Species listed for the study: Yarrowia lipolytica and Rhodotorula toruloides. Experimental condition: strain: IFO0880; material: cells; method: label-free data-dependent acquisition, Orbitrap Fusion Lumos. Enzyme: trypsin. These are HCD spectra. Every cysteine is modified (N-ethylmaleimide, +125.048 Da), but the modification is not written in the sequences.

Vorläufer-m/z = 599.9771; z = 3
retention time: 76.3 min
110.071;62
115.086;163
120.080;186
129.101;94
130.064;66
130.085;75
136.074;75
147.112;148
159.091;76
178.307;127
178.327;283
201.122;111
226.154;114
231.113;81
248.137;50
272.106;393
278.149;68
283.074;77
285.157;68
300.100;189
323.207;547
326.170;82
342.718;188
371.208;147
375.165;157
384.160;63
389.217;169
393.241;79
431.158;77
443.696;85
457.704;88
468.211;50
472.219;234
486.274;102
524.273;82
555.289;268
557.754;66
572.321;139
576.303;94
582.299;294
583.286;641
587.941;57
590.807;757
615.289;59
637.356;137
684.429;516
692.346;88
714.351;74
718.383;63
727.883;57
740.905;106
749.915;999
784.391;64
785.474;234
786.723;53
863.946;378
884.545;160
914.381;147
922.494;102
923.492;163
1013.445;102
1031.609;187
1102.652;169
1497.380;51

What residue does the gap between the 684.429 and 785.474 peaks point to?
It works out to 101.045, which fits threonine (T) (residue mass 101.048).

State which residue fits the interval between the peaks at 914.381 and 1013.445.
The observed gap, 99.064, agrees with the residue mass of valine (V), 99.068.

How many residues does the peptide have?
16 residues in total.

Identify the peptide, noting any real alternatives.
- ACGTTHAFVTPLDLVK | 0.99

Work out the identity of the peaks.
- 110.071: imm H
- 120.080: imm F
- 129.101: y1-H2O
- 130.085: y1-NH3
- 147.112: y1
- 201.122: internal VT
- 272.106: a2
- 300.100: b2
- 326.170: internal PLD
- 342.718: y6++
- 384.160: b7++
- 393.241: y7++
- 557.754: b10++
- 684.429: y6
- 740.905: y14-H2O++
- 749.915: y14++
- 785.474: y7
- 863.946: y15++
- 884.545: y8
- 914.381: b8
- 1013.445: b9
- 1031.609: y9
- 1102.652: y10

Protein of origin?
MFS monocarboxylic acid transporter (Rt10032_c02g1018, A0A511K9I2, Rhodotorula toruloides), residues 98 to 113; the same sequence is also encoded elsewhere (other genes: 3).

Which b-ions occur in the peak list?
b2, b7, b8, b9 and b10.

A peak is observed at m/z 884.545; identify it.
m/z 884.545 is assigned as y8, that is, the last 8 residues (VTPLDLVK), charge 1+.

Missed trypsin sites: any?
None were missed.